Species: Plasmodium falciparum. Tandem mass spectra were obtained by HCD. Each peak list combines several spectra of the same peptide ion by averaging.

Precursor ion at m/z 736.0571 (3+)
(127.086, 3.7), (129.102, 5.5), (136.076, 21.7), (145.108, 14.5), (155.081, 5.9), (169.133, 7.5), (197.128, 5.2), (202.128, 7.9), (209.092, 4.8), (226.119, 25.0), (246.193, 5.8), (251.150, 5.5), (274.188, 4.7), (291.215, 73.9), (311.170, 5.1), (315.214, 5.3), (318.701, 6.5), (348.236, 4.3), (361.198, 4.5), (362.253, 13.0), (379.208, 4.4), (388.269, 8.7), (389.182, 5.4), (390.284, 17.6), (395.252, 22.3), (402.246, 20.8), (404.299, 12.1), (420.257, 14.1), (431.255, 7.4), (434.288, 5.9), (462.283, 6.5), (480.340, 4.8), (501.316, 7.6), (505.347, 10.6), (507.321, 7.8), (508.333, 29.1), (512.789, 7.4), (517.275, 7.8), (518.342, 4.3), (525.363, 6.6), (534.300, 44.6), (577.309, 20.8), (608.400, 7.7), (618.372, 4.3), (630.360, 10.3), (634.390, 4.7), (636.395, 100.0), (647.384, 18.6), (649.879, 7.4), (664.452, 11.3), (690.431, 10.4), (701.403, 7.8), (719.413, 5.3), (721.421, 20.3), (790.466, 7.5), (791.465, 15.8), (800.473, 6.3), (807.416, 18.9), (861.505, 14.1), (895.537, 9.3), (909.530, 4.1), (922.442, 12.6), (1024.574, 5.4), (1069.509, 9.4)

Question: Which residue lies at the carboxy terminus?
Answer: That is lysine (K).

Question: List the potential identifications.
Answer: [+144.1021]-IHIQPQYIFDC[+57.0215]LNEK[+144.1021], secure, 99%

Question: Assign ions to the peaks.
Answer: 136.076 [Y immonium], 145.108 [cleaved tag], 226.119 [QP internal], 251.150 [HI internal], 274.188 [y(1)-NH3], 291.215 [y(1)], 318.701 [b(4)++], 379.208 [HIQ internal], 389.182 [PQY internal], 395.252 [b(2)], 402.246 [y(2)-H2O], 420.257 [y(2)], 431.255 [b(6)++], 480.340 [a(3)], 508.333 [b(3)], 512.789 [b(7)++], 517.275 [y(3)-NH3], 534.300 [y(3)], 608.400 [a(4)], 630.360 [y(4)-NH3], 636.395 [b(4)], 647.384 [y(4)], 807.416 [y(5)], 861.505 [b(6)], 922.442 [y(6)], 1024.574 [b(7)], 1069.509 [y(7)]

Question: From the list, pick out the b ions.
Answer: b2, b3, b4, b6 and b7.

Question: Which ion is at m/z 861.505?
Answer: For m/z 861.505, the assignment is b(6): the first 6 residues (IHIQPQ), charge 1+.

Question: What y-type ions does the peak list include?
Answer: y1, y2, y3, y4, y5, y6 and y7.